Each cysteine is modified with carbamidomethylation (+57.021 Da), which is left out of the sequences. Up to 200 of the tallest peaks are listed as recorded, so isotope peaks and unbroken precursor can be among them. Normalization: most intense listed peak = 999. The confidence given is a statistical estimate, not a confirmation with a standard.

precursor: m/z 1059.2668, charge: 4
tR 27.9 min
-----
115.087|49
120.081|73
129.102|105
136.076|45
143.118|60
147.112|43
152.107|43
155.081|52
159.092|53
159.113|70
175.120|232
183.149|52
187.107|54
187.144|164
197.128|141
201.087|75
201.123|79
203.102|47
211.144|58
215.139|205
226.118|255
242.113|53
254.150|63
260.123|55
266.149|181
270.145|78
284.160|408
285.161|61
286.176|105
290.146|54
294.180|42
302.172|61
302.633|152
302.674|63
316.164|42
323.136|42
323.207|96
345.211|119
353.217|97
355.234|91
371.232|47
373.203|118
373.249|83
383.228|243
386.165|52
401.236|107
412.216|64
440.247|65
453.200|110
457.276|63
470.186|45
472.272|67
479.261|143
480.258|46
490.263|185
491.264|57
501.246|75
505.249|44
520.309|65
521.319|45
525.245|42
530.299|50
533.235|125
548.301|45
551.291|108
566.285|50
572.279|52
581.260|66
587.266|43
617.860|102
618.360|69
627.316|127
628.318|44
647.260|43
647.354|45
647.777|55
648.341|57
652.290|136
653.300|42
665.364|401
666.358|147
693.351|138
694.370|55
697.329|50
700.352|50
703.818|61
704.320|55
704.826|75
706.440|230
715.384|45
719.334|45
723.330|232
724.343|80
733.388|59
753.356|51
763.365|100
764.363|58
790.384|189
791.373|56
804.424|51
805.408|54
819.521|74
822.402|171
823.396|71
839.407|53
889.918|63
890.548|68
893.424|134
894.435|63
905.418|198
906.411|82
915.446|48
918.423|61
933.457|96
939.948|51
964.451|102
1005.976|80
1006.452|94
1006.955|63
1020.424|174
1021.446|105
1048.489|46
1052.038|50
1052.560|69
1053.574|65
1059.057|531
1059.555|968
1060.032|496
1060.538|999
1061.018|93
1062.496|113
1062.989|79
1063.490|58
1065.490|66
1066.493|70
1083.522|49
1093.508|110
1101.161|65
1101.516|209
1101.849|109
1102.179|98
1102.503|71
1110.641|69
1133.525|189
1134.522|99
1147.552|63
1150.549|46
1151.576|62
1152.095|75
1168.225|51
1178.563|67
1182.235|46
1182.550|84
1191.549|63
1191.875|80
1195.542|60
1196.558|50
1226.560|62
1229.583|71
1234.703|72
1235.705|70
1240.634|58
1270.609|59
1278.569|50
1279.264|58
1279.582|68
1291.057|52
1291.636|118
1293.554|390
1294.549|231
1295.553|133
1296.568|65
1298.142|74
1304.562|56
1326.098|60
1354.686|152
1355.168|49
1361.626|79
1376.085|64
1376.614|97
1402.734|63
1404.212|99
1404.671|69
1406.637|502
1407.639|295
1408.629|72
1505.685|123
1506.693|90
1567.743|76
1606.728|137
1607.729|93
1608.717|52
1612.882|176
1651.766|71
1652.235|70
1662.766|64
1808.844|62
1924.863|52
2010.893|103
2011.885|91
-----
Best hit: LTSVFGGAAEPPKGGNPDSNTLISDTTTVICLDDYHSLDR
Posterior probability: 0.90
Elemental formula: C181H285N49O66S
Mass error: +4.9 ppm
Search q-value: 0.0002
Source protein: Phosphoribulokinase (LOC100837995, I1ICV8)
Protein's organism: Brachypodium distachyon
Fragment ions:
mz,ion
1406.637,y11+
284.160,b3-H2O+
1293.554,y10+
1407.639,y11+ 13C
383.228,b4-H2O+
175.120,y1+
1294.549,y10+ 13C
215.139,b2+
905.418,y7+
1133.525,y9+
790.384,y6+
490.263,y4+
1020.424,y8+
187.144,a2+
197.128,b2-H2O+
1606.728,y13+
1295.553,y10+ 13C2
627.316,y5+
1505.685,y12+
1062.496,y18++
551.291,int(PPKGGN)
401.236,b4+
2010.893,y17+
1134.522,y9+ 13C
933.457,b10+
323.207,int(PPK)
1607.729,y13+ 13C
2011.885,y17+ 13C
1506.693,y12+ 13C
1005.976,y17++
1191.875,y33+++ 13C
1062.989,y18++ 13C
704.826,y11++ 13C2
501.246,int(YHSL)
120.081,Imm-F
1229.583,y35+++
520.309,a5+
1296.568,y10+ 13C3
1191.549,y33+++
1147.552,b24-NH3++
1808.844,y15+
285.161,b3-H2O+ 13C
302.172,b3+
703.818,y11++
733.388,b8+
1063.490,y18++ 13C2
648.341,b14-NH3++
491.264,y4+ 13C
704.320,y11++ 13C
290.146,y2+
839.407,b18-H2O++
939.948,b20-H2O++
804.424,b9+
753.356,y12++
530.299,b5-H2O+
915.446,b10-H2O+
136.076,Imm-Y
715.384,b8-H2O+
548.301,b5+
628.318,y5+ 13C

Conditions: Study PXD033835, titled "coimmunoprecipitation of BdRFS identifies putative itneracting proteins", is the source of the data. Sample origin: Brachypodium distachyon. Conditions of this sample: material: leaf; health: healthy; extract: co-immunoprecipitation eluate, in-gel trypsin digest. Digestion was done with trypsin. Instrument used: Q Exactive HF. Fragmentation used: HCD.